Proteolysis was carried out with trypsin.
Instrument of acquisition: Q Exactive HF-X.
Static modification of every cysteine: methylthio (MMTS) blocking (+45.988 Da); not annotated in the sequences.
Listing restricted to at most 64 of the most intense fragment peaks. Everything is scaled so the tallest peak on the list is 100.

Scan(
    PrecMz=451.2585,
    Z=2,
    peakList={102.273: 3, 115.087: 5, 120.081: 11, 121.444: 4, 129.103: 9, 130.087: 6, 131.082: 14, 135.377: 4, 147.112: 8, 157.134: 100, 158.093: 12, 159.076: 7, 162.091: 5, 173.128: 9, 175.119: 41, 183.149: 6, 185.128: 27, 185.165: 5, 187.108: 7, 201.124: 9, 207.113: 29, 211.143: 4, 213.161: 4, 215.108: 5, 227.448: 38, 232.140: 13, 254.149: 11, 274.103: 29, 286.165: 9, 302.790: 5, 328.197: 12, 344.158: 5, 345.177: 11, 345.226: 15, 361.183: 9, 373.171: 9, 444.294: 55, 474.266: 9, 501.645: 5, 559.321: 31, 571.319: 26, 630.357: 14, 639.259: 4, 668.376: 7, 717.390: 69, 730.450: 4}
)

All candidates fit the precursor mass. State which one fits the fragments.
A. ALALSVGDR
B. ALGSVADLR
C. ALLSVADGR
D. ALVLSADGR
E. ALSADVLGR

Answer: E, ALSADVLGR. The number of matched b and y ions is 3 for A, 4 for B, 4 for C, 4 for D and 8 for E.

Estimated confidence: near certain, 99%
Peak annotations:
- 175.119: y1
- 232.140: y2
- 345.226: y3
- 444.294: y4
- 559.321: y5
- 630.357: y6
- 717.390: y7
- 185.128: b2
- 158.093: y1-NH3
- 328.197: y3-NH3
- 254.149: b3-H2O
- 157.134: a2
- 131.082: internal-SA-CO
- 159.076: internal-SA
- 173.128: internal-LS-CO
- 185.165: internal-VL-CO
- 201.124: internal-LS
- 213.161: internal-VL
- 274.103: internal-SAD
- 373.171: internal-SADV